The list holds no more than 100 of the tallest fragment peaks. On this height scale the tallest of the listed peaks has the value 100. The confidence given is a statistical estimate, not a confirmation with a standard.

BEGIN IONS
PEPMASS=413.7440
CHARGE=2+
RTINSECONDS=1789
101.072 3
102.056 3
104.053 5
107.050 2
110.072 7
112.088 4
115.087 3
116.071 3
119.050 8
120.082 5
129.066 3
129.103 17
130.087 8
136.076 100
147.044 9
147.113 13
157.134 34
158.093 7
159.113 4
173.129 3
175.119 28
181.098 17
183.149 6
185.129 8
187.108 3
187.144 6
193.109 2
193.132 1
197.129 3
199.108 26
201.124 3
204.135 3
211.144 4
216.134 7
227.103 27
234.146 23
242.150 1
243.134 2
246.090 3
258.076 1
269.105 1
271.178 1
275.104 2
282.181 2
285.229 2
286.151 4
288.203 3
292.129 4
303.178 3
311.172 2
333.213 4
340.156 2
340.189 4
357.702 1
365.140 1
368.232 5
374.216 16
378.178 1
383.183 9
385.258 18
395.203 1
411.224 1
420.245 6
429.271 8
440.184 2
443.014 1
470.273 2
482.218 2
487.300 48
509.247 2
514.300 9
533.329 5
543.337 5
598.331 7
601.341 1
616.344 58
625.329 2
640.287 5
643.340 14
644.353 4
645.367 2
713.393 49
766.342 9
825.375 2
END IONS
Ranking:
- IPEIAQR: 99%
Chemical formula: C36H63N11O11; Calculated mass: 825.4709 Da; Precursor mass error: +3.1 ppm; Intensity explained: 33%; Bond coverage: 6 of 6; Measured neutral mass: 825.473 Da; Residues whose order the peaks leave open: none
Matched peaks:
mz,ion
101.072,immonium Q
102.056,immonium E
112.088,immonium R-NH3
158.093,y1-NH3+
175.119,y1+
183.149,a2+
193.132,b2-H2O+
211.144,b2+
286.151,y2-NH3+
303.178,y2+
340.189,b3+
374.216,y3+
411.224,PEIA internal
470.273,y4-NH3+
487.300,y4+
598.331,y5-H2O+
616.344,y5+
713.393,y6+

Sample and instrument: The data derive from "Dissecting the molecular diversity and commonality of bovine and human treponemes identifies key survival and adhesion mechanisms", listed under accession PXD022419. Experimental condition: organism: Treponema sp. T19; material: cell pellet. The digestion used trypsin. Mass spectrometer used: Q Exactive.